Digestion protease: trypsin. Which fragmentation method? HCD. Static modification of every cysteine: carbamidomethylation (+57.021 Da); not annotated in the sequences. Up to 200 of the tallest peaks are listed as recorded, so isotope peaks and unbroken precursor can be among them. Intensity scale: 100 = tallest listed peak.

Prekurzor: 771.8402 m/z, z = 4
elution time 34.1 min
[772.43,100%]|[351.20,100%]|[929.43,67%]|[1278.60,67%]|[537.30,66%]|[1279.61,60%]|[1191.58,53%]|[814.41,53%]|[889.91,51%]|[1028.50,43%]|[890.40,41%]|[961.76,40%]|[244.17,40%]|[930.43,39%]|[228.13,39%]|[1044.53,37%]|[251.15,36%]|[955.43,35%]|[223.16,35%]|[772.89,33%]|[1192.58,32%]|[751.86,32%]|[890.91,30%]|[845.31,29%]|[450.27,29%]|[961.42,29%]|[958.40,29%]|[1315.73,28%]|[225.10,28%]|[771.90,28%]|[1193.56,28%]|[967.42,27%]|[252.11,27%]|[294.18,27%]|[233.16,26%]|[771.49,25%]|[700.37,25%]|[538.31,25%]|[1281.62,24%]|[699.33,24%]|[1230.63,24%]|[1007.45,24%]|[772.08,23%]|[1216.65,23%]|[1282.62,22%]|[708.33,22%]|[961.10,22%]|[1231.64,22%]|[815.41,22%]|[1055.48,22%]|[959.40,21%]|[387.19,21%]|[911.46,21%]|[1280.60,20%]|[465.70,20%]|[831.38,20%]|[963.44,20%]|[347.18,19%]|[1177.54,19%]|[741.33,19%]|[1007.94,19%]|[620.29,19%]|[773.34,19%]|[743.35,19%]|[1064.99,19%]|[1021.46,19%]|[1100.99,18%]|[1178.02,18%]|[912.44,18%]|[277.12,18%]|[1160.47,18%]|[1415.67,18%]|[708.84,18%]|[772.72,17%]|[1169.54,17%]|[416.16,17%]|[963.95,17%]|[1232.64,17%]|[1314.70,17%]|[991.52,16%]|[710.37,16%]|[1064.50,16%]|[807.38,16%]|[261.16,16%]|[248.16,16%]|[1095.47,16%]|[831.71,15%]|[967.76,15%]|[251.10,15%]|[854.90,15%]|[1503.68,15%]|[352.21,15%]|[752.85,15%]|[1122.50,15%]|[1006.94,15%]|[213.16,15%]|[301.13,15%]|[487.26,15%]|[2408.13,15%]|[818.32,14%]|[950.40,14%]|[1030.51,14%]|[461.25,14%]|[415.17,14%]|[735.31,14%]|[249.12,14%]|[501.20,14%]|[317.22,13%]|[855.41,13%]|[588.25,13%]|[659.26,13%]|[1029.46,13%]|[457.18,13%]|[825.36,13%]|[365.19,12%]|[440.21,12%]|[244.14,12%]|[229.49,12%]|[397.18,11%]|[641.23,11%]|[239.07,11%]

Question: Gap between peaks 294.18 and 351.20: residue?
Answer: The residue matching the gap of 57.02 is glycine (G), residue mass 57.02.

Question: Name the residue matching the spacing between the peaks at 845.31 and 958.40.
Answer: The interval measures 113.09 and matches leucine or isoleucine (L/I), residue mass 113.08.

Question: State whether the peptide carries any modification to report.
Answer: Modifications to report: none.

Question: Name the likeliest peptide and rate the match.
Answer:
#1 GEEDYHNLNSFFESHSYVDNYSVGFK (99%)

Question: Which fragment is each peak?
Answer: 294.18 -> y2, 351.20 -> y3, 352.21 -> y3 iso1, 365.19 -> int. HNL, 415.17 -> int. YHN, 416.16 -> int. DYH, 450.27 -> y4, 537.30 -> y5, 538.31 -> y5 iso1, 699.33 -> y12-H2O²⁺, 700.37 -> y6, 708.33 -> y12²⁺, 751.86 -> y13²⁺, 807.38 -> y14-H2O²⁺, 814.41 -> y7, 815.41 -> y7 iso1, 845.31 -> b7, 889.91 -> y15²⁺, 890.40 -> y15²⁺ iso1, 890.91 -> y15²⁺ iso2, 929.43 -> y8, 930.43 -> y8 iso1, 958.40 -> b8, 959.40 -> b8 iso1, 963.44 -> y16²⁺, 1006.94 -> y17²⁺, 1028.50 -> y9, 1055.48 -> y18-NH3²⁺, 1177.54 -> y20²⁺, 1191.58 -> y10, 1278.60 -> y11, 1279.61 -> y11 iso1, 1280.60 -> y11 iso2, 1415.67 -> y12